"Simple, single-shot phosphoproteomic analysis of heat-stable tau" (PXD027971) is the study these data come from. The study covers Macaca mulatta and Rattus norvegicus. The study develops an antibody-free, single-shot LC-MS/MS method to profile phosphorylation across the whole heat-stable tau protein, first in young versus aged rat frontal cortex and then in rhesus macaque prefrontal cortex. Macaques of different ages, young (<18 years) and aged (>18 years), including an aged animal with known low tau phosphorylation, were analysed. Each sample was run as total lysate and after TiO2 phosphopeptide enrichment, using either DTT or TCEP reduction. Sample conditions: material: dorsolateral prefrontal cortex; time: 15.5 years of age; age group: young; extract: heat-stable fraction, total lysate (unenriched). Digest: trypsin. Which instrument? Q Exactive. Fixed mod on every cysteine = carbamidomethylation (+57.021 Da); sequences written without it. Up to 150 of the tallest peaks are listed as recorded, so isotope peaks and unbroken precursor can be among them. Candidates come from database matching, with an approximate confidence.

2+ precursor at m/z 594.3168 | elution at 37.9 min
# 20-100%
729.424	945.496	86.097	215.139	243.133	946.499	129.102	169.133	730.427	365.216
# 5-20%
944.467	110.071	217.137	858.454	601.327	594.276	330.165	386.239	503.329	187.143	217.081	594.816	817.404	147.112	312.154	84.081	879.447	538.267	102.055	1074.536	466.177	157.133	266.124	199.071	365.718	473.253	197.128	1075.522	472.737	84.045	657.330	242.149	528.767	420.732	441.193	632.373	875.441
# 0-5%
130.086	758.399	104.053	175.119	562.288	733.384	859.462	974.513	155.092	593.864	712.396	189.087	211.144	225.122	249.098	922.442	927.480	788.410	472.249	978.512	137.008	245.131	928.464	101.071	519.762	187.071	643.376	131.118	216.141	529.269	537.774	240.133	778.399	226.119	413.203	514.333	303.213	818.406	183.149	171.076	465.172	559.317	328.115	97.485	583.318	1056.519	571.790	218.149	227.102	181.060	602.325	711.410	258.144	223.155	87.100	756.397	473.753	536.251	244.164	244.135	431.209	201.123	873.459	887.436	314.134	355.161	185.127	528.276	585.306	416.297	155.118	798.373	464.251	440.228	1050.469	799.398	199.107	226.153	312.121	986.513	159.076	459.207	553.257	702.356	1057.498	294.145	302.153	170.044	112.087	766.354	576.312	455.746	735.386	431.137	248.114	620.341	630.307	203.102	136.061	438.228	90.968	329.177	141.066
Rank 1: LQ(+0.98)SEPESIRK (prob. 99%)
Modifications: deamidation on Q2; Explained intensity: 60%; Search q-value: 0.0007; Residues the ladder does not order: none
Peak assignments: Imm-E-H2O at 84.05; Imm-K-NH3 at 84.08; Imm-L/I at 86.10; Imm-L/I 13C at 87.10; Imm-E at 102.06; Imm-R-NH3 at 112.09; y1-H2O at 129.10; y1-NH3 at 130.09; y1 at 147.11; Q(+0.98)S-CO internal at 189.09; Q(+0.98)S-H2O internal at 199.07; EP-CO internal at 199.11; SI internal at 201.12; a2 at 215.14; a2 13C at 216.14; Q(+0.98)S internal at 217.08; b2-H2O at 225.12; EP internal at 227.10; b2 at 243.13; b2 13C at 244.14; y2 at 303.21; b3-H2O at 312.15; SEP internal at 314.13; b3 at 330.17; y6 2+ at 365.22; y6 2+ 13C at 365.72; y3 at 416.30; y7-H2O 2+ at 420.73; a4 at 431.21; b4-H2O at 441.19; b4 at 459.21; y8-H2O 2+ at 464.25; y8 2+ at 473.25; y8 2+ 13C at 473.75; y4 at 503.33; y9-H2O 2+ at 528.77; y9-H2O 2+ 13C at 529.27; y9 2+ at 537.77; PESIR internal at 583.32; p-H2O 2+ at 585.31; y5 at 632.37; y6-H2O at 711.41; y6-NH3 at 712.40; y6 at 729.42; y6 13C at 730.43; y8-H2O at 927.48; y8-NH3 at 928.46; y8 at 945.50; y8 13C at 946.50; y9 at 1074.54